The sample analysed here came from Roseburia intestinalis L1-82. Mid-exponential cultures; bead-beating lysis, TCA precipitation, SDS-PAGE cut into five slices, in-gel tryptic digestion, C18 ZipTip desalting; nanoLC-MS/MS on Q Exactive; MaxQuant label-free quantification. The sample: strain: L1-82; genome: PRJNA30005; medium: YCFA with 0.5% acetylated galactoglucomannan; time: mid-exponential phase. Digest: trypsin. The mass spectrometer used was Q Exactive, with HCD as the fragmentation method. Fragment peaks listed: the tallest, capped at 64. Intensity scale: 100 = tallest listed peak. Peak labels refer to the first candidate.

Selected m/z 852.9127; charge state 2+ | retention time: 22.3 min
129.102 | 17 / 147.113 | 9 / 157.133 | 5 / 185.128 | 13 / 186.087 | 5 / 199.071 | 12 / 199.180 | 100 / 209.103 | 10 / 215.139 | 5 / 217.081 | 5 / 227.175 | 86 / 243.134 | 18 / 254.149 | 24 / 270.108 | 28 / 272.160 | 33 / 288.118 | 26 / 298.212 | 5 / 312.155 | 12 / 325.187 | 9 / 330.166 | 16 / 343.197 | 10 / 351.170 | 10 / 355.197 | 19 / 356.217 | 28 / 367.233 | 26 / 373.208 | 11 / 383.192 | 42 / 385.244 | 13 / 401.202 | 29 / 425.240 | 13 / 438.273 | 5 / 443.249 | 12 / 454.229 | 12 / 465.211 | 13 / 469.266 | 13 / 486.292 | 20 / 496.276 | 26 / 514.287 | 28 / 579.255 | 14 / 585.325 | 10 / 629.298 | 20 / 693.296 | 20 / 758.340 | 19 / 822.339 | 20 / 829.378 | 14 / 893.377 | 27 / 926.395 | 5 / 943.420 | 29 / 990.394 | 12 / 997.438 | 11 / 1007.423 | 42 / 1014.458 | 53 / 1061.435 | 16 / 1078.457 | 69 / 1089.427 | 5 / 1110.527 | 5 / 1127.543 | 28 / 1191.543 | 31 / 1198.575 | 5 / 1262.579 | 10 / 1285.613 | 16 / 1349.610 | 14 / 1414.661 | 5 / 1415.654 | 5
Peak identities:
| m/z | ion |
|---|---|
| 199.180 | a2 |
| 227.175 | b2 |
| 1078.457 | y10 |
| 1014.458 | y10-CH4SO |
| 1007.423 | y9 |
| 272.160 | int SAI |
| 1191.543 | y11 |
| 401.202 | int LESA |
| 943.420 | y9-CH4SO |
| 1127.543 | y11-CH4SO |
| 270.108 | int ESA-H2O |
| 514.287 | b5 |
| 356.217 | b3 |
| 893.377 | y8 |
| 288.118 | int ESA |
| 496.276 | b5-H2O |
| 254.149 | int SAI-H2O |
| 693.296 | y6 |
| 822.339 | y7 |
| 486.292 | a5 |
| 629.298 | y6-CH4SO |
| 758.340 | y7-CH4SO |
| 243.134 | int LE |
| 129.102 | y1-H2O |
| 1285.613 | y13-CH4SO |
| 1061.435 | y10-NH3 |
| 330.166 | int LES |
| 1349.610 | y13 |
| 829.378 | y8-CH4SO |
| 579.255 | y5 |
| 425.240 | b4-H2O |
| 465.211 | y4 |
| 185.128 | int AI |
| 312.155 | int LES-H2O |
| 443.249 | b4 |
| 199.071 | int ES-H2O |
| 990.394 | y9-NH3 |
| 1262.579 | y12 |
| 351.170 | y3 |
| 343.197 | int SAIA |
| 147.113 | y1 |
| 157.133 | int AI-CO |
| 1198.575 | y12-CH4SO |
| 1415.654 | y14-CH4SO 13C |
| 215.139 | int LE-CO |
| 1414.661 | y14-CH4SO |
| 186.087 | int AN |
| 217.081 | int ES |
Best match: LLESAIANAENNNGM(+15.99)K
Assignment confidence: very high, 99%
Modified residues: oxidation on M15; Formula: C69H117N21O27S; Calculated mass: 1703.8148 Da; Mass error: -2.3 ppm; Share of listed intensity explained: 84%; Protein match: Large ribosomal subunit protein uL22 (rplV, C7GD00); Protein's organism: Roseburia intestinalis; Residues whose order the peaks leave open: G14-M15